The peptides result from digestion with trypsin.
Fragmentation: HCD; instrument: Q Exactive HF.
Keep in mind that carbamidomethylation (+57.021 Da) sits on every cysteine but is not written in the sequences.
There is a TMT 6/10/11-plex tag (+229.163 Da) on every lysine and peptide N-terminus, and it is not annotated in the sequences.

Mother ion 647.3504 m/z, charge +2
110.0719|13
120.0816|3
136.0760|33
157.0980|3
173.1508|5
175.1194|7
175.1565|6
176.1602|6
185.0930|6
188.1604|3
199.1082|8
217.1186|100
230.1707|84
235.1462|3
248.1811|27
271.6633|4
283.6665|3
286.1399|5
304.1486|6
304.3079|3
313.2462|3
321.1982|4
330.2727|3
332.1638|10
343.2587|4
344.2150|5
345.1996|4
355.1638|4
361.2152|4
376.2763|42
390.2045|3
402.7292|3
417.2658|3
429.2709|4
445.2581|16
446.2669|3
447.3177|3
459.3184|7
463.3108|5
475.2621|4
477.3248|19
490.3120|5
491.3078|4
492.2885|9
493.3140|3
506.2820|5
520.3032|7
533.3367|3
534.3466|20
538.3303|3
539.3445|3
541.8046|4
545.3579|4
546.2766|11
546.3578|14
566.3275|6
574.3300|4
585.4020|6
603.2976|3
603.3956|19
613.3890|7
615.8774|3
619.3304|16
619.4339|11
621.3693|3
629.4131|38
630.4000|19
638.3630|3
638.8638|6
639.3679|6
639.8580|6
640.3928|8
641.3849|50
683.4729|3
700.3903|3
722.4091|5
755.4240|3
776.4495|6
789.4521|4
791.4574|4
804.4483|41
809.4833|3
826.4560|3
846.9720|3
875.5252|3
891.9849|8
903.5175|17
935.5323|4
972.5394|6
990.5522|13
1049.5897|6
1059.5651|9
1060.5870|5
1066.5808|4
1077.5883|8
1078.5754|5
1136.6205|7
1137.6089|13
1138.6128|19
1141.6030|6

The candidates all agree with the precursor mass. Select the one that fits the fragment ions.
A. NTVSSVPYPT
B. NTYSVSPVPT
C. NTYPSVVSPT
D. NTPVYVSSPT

The peptide is NTPVYVSSPT (D).

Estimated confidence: 99%
Interpreted peaks: y2 = 217.1186, y3 = 304.1486, b1 = 344.2150, b2 = 445.2581, b4 = 641.3849, b5 = 804.4483, b6 = 903.5175, b7 = 990.5522, b8 = 1077.5883, y2-H2O = 199.1082, y3-H2O = 286.1399, b7-H2O = 972.5394, b8-H2O = 1059.5651, a2 = 417.2658, a4 = 613.3890, a5 = 776.4495, a6 = 875.5252, a8 = 1049.5897, imm Y = 136.0760, cleaved tag = 230.1707